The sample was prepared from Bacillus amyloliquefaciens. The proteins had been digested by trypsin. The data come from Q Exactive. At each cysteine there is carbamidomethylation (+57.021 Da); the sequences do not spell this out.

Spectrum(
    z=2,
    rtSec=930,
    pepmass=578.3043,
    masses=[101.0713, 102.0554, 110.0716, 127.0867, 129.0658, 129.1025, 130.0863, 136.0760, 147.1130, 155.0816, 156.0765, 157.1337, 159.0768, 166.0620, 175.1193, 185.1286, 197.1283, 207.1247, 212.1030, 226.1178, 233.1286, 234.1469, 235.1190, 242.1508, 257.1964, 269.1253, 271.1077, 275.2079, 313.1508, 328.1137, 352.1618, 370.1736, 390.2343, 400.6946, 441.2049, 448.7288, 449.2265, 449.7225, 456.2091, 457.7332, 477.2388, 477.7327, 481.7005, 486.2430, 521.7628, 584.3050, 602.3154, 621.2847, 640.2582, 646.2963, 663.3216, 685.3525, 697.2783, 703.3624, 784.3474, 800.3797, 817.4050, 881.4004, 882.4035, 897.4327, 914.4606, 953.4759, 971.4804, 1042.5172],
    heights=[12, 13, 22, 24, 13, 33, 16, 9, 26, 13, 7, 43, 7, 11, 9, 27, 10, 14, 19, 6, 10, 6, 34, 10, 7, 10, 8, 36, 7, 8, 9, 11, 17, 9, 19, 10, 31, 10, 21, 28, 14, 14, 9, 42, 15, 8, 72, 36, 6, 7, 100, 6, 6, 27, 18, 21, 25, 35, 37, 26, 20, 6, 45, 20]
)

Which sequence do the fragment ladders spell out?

For precursor m/z 578.3043 and charge 2+: neutral mass 1154.594 Da.

y ladder (C-terminus first), start = water + proton (19.018):
y1 147.1130: +128.0952 = K
y2 275.2079: +128.0949 = K
y3 390.2343: +115.0264 = D
y5 602.3154: +212.0811 = a gap that may be D + P (this step gives no order)
y6 703.3624: +101.0470 = T
y7 817.4050: +114.0426 = N
y8 914.4606: +97.0556 = P
y9 971.4804: +57.0198 = G
y10 1042.5172: +71.0368 = A
From the end of the y ladder to the whole peptide (MH+): 113.08 = L/I

b fragments, read from the N-terminus, starting with one proton (1.007):
b2 185.1286: +184.1213 = a gap that may be A + L/I (this step gives no order)
b3 242.1508: +57.0222 = G
b? 881.4004: +639.2496 = a gap, left open
Between the last b ion and the whole peptide (MH+ - H2O): 256.19 = maybe K + K

Partial sequence: LAGPNT<gap 212.0811>DKK. L stands for leucine or isoleucine, which have the same mass.

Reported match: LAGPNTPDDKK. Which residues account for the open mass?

- PD: calculated 212.080, observed 212.0811
The whole peptide comes to 1154.593 Da, against 1154.594 measured.

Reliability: very strong
Marked peaks:
| m/z | ion |
|---|---|
| 101.0713 | AG-CO internal |
| 127.0867 | GP-CO internal |
| 129.0658 | AG internal |
| 129.1025 | y1-H2O |
| 130.0863 | y1-NH3 |
| 147.1130 | y1 |
| 155.0816 | GP internal |
| 157.1337 | a2 |
| 185.1286 | b2 |
| 212.1030 | PN internal |
| 226.1178 | AGP internal |
| 242.1508 | b3 |
| 257.1964 | y2-H2O |
| 269.1253 | GPN internal |
| 275.2079 | y2 |
| 313.1508 | PNT internal |
| 328.1137 | PDD internal |
| 370.1736 | GPNT internal |
| 390.2343 | y3 |
| 400.6946 | y7-NH3 2+ |
| 448.7288 | y8-H2O 2+ |
| 456.2091 | PDDK internal |
| 457.7332 | y8 2+ |
| 477.2388 | y9-H2O 2+ |
| 477.7327 | y9-NH3 2+ |
| 486.2430 | y9 2+ |
| 521.7628 | y10 2+ |
| 584.3050 | y5-H2O |
| 602.3154 | y5 |
| 640.2582 | PNTPDD internal |
| 685.3525 | y6-H2O |
| 703.3624 | y6 |
| 800.3797 | y7-NH3 |
| 817.4050 | y7 |
| 881.4004 | b9 |
| 882.4035 | b9 iso1 |
| 897.4327 | y8-NH3 |
| 914.4606 | y8 |
| 953.4759 | y9-H2O |
| 971.4804 | y9 |
| 1042.5172 | y10 |